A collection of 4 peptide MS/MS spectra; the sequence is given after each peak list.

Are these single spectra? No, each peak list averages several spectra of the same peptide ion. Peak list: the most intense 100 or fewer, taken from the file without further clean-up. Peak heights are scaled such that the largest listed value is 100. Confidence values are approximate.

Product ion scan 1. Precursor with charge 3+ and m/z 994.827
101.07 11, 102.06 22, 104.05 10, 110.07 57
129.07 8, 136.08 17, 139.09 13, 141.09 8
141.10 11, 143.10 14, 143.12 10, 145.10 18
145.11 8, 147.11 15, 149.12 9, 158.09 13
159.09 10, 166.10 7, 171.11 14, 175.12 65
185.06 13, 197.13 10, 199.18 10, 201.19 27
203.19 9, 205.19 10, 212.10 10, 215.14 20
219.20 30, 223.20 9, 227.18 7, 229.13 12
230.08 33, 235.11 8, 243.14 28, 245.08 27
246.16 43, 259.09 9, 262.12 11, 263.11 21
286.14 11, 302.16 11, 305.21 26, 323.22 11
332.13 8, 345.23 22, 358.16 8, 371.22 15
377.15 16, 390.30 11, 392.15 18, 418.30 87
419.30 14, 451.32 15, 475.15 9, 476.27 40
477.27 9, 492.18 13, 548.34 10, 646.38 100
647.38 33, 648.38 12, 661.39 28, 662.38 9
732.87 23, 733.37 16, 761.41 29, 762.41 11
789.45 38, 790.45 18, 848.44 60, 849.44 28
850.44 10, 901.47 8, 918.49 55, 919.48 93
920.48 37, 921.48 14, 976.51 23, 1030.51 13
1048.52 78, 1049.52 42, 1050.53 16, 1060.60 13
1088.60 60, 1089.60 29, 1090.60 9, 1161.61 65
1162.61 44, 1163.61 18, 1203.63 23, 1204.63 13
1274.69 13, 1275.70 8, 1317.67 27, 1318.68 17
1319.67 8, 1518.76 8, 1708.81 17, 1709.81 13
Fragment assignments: Imm-Q 101.07, Imm-E 102.06, Imm-M 104.05, internal-GL-CO 143.12, y1-NH3 158.09, internal-GL 171.11, y1 175.12, internal-IL-CO 199.18, internal-EI-CO 215.14, internal-IL 227.18, y2-NH3 229.13, internal-N(deam)N 230.08, internal-FD-CO 235.11, internal-EI 243.14, internal-DE 245.08, y2 246.16, internal-NF 262.12, internal-FD 263.11, internal-GLN(deam) 286.14, internal-GIM 302.16, intact tag 305.21, y3 345.23, internal-DEI 358.16, internal-N(deam)NF 377.15, a1 390.30, internal-FDE 392.15, b1 418.30, b1 isotope 419.30, y4 476.27, y4 isotope 477.27, internal-N(deam)NFD 492.18, y6 646.38, y6 isotope 647.38, y6 2nd isotope 648.38, b3 661.39, b3 isotope 662.38, y7 761.41, y7 isotope 762.41, b4 789.45, b4 isotope 790.45, y8 848.44, y8 isotope 849.44, y8 2nd isotope 850.44, b5-NH3 901.47, b5 918.49, y9 919.48, y9 isotope 920.48, y9 2nd isotope 921.48, y10-H2O 1030.51, y10 1048.52, y10 isotope 1049.52, y10 2nd isotope 1050.53, a7 1060.60, b7 1088.60, b7 isotope 1089.60, b7 2nd isotope 1090.60, y11 1161.61, y11 isotope 1162.61, y11 2nd isotope 1163.61, b8 1203.63, b8 isotope 1204.63, y12 1274.69, y12 isotope 1275.70, b9 1317.67, b9 isotope 1318.68, b9 2nd isotope 1319.67, y14 1518.76, b12 1708.81, b12 isotope 1709.81
Call: (itraq8)-IENQEGLN(deam)NFDEILEASDGIMVAR
Match confidence: strong, 95%
Alternative assignments: (itraq8)-IENQEGLNN(deam)FDEILEASDGIMVAR [very weak, 5%]

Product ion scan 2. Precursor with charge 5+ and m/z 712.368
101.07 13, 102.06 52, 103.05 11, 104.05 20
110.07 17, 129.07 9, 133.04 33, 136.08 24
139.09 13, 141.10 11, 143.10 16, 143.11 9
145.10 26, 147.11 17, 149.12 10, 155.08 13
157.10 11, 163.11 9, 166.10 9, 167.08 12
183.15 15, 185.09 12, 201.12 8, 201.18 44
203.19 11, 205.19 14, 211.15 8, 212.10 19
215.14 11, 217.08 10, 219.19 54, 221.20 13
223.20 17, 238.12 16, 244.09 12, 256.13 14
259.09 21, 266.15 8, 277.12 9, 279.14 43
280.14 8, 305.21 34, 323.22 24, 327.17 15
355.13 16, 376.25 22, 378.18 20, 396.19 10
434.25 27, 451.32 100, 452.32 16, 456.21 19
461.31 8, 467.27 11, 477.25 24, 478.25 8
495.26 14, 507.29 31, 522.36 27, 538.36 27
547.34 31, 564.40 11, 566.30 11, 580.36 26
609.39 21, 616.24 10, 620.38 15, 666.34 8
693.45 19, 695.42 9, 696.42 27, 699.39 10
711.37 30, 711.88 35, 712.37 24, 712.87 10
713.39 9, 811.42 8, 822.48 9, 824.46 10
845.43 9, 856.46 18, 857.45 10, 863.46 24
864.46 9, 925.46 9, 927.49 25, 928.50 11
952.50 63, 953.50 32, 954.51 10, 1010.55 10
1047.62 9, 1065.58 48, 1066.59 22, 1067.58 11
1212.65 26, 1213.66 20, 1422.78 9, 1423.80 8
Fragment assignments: Imm-E 102.06, Imm-C(cam) 133.04, internal-PGG 212.10, internal-PSA-H2O 238.12, internal-PSA 256.13, intact tag 305.21, internal-PSAA 327.17, internal-PGGPS 396.19, b1 434.25, y1 451.32, y1 isotope 452.32, internal-PSAAE 456.21, internal-PGGPSV 495.26, y2 522.36, b2 547.34, y3 609.39, internal-PSAAEC(cam) 616.24, y4 696.42, p 5+ 712.37, y5 856.46, y5 isotope 857.45, y6 927.49, y6 isotope 928.50, b5 952.50, b5 isotope 953.50, b5 2nd isotope 954.51, b6 1065.58, b6 isotope 1066.59, b6 2nd isotope 1067.58, b7 1212.65, b7 isotope 1213.66, b9 1422.78, b9 isotope 1423.80
Call: (itraq8)-EIFEELFPLPSAAEC(cam)VPGGPSVAC(cam)SSAK(itraq8)
Match confidence: strong, 90%

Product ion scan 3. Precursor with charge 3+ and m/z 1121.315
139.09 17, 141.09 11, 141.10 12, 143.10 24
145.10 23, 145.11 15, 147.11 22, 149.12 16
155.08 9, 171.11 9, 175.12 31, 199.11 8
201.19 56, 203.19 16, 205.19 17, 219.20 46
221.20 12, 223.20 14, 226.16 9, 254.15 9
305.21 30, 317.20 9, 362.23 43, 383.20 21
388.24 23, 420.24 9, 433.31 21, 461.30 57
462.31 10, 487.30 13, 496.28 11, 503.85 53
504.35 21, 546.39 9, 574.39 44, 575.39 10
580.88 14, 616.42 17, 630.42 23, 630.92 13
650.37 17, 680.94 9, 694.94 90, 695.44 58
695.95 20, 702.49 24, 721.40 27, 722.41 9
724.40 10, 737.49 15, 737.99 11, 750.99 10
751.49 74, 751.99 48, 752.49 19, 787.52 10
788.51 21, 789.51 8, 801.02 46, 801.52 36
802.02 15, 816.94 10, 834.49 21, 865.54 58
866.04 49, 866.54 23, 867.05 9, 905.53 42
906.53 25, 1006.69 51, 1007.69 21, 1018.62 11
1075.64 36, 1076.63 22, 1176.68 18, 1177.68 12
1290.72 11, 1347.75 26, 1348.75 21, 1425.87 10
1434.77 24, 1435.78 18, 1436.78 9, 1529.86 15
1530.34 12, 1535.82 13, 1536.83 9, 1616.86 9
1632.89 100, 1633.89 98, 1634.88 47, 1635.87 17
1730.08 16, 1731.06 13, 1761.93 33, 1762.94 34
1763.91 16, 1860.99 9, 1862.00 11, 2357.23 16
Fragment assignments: internal-PG 155.08, internal-GI 171.11, y1 175.12, internal-PT 199.11, internal-PGV 254.15, intact tag 305.21, y3 317.20, b1 362.23, internal-PGVE 383.20, y4 388.24, a2 433.31, b2 461.30, b2 isotope 462.31, y5 487.30, internal-PGVEL 496.28, b4 2+ 503.85, b4 2+ isotope 504.35, a3 546.39, b3 574.39, b3 isotope 575.39, b6 2+ 580.88, b7 2+ 630.42, b7 2+ isotope 630.92, y6 650.37, b8 2+ 694.94, b8 2+ isotope 695.44, b8 2+ 2nd isotope 695.95, y7 721.40, y7 isotope 722.41, b9 2+ 751.49, b9 2+ isotope 751.99, b9 2+ 2nd isotope 752.49, b10 2+ 801.02, b10 2+ isotope 801.52, b10 2+ 2nd isotope 802.02, y17 2+ 816.94, y8 834.49, b11 2+ 865.54, b11 2+ isotope 866.04, b11 2+ 2nd isotope 866.54, b11 2+ 3rd isotope 867.05, y9 905.53, y9 isotope 906.53, b4 1006.69, b4 isotope 1007.69, y10 1018.62, y11 1075.64, y11 isotope 1076.63, y12 1176.68, y12 isotope 1177.68, y13 1290.72, y14 1347.75, y14 isotope 1348.75, y15 1434.77, y15 isotope 1435.78, y15 2nd isotope 1436.78, y16 1535.82, y16 isotope 1536.83, y17 1632.89, y17 isotope 1633.89, y17 2nd isotope 1634.88, y17 3rd isotope 1635.87, b11 1730.08, b11 isotope 1731.06, y18 1761.93, y18 isotope 1762.94, y18 2nd isotope 1763.91, y19 1860.99, y19 isotope 1862.00
Call: (itraq8)-GVLK(itraq8)PGVELVEPTSGNTGIALAYVAAAR
Match confidence: very strong, 99%

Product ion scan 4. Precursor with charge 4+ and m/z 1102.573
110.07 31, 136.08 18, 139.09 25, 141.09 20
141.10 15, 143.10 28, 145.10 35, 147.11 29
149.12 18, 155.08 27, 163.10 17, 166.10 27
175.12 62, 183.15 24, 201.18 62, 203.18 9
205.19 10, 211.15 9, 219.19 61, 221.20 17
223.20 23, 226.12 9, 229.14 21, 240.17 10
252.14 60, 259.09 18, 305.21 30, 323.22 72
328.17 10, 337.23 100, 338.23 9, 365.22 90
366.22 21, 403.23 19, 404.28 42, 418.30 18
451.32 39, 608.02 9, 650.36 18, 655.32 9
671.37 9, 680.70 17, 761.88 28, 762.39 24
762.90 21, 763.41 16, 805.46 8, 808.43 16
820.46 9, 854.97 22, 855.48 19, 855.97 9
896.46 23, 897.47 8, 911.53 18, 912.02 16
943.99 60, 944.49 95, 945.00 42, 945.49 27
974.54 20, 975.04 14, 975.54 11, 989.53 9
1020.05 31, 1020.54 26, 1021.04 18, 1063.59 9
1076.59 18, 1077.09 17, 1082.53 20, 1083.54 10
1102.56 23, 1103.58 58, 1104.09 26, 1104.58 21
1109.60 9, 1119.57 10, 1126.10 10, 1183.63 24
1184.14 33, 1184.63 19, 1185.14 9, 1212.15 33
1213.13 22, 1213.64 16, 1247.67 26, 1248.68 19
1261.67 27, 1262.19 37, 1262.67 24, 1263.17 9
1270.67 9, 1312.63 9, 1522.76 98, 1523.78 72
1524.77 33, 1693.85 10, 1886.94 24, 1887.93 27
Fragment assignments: Imm-H 110.07, y1 175.12, intact tag 305.21, y5 2+ 328.17, y3 403.23, y5 655.32, y13 2+ 761.88, y13 2+ isotope 762.39, y13 2+ 2nd isotope 762.90, y7 896.46, y7 isotope 897.47, y17 2+ 943.99, y17 2+ isotope 944.49, y17 2+ 2nd isotope 945.00, y17 2+ 3rd isotope 945.49, y9 1082.53, y9 isotope 1083.54, y11 1312.63, y13 1522.76, y13 isotope 1523.78, y13 2nd isotope 1524.77, y17 1886.94, y17 isotope 1887.93
Call: (itraq8)-FRVTTFGESHGLALGC(cam)IVDGVPPGIPLTEADLQHDLDR
Match confidence: strong, 90%

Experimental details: The sample under study is from Escherichia coli. Tandem mass spectra were obtained by HCD.